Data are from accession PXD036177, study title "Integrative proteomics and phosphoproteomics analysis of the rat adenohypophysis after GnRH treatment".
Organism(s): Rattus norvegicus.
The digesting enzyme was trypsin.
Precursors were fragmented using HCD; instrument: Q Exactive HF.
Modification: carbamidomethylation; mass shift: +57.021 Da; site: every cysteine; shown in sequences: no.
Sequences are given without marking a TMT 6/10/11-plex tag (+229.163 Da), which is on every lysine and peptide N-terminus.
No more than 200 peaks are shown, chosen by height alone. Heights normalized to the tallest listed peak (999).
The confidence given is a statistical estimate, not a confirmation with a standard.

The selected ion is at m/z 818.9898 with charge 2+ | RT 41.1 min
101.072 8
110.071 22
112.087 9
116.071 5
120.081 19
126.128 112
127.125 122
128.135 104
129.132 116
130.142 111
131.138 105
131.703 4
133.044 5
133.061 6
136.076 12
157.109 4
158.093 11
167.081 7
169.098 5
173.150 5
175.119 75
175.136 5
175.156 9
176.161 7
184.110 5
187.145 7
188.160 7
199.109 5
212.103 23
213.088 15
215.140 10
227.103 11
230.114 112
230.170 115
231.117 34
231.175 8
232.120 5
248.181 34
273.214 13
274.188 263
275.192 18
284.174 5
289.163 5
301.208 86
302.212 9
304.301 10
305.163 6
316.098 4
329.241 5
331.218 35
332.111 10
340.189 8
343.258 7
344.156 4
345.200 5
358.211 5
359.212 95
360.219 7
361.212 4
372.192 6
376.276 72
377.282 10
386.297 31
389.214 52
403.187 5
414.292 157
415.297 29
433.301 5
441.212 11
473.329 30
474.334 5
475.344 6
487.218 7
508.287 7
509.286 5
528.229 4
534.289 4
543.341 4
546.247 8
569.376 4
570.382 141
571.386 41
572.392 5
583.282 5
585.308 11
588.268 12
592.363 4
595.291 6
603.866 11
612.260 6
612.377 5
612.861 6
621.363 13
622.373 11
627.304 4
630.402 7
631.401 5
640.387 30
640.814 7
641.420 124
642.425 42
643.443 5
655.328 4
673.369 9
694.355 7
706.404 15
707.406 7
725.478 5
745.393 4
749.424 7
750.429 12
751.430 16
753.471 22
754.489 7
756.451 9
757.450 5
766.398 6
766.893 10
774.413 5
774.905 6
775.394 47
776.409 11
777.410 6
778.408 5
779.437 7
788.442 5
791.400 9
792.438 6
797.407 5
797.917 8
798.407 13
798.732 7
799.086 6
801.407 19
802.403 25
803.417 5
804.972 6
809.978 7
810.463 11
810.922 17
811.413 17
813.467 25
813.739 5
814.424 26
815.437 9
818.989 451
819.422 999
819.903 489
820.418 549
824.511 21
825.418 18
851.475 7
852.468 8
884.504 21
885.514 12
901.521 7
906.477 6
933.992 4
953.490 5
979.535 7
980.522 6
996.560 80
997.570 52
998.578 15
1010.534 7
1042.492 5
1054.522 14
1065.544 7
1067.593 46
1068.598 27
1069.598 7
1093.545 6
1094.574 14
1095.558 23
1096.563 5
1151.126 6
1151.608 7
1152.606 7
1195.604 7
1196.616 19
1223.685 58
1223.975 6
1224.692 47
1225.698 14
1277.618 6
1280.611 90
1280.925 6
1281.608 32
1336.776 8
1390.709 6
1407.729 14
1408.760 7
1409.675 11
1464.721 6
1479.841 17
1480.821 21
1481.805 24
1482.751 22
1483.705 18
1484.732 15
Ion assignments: 376.276 is y1+, 473.329 is y2+, 570.382 is y3+, 641.420 is y4+, 756.451 is y5+, 813.467 is y6+, 884.504 is y7+, 1223.685 is y10+, 1336.776 is y11+, 301.208 is b1+, 414.292 is b2+, 640.387 is b4+, 753.471 is b5+, 824.511 is b6+, 996.560 is b8+, 1067.593 is b9+, 273.214 is a1+, 386.297 is a2+, 725.478 is a5+, 809.978 is parent-H2O++, 818.989 is parent++, 340.189 is internal-LPE, 230.170 is cleaved tag, 126.128 is reporter ion, 127.125 is reporter ion, 128.135 is reporter ion, 129.132 is reporter ion, 130.142 is reporter ion, 131.138 is reporter ion, 231.175 is cleaved tag 13C, 302.212 is b1+ 13C, 377.282 is y1+ 13C, 415.297 is b2+ 13C, 474.334 is y2+ 13C, 571.386 is y3+ 13C, 572.392 is y3+ 13C2, 642.425 is y4+ 13C, 757.450 is y5+ 13C, 885.514 is y7+ 13C, 997.570 is b8+ 13C, 998.578 is b8+ 13C2, 1068.598 is b9+ 13C, 1069.598 is b9+ 13C2, 1224.692 is y10+ 13C, 1225.698 is y10+ 13C2
Interpretation: ALPELAGDAPPK 99%
PTMs: only the fixed ones
Chemical formula: C69[13C]8H127N15[15N]2O21
Calculated monoisotopic mass: 1635.9602 Da
Error: +3.0 ppm
Intensity explained: 38%
Cleavages seen: 10 of 11
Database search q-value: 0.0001
Protein: Vacuolar protein sorting 37C (Yeast) (Predicted) (Vps37c, M0R461)
Position in protein: 162-173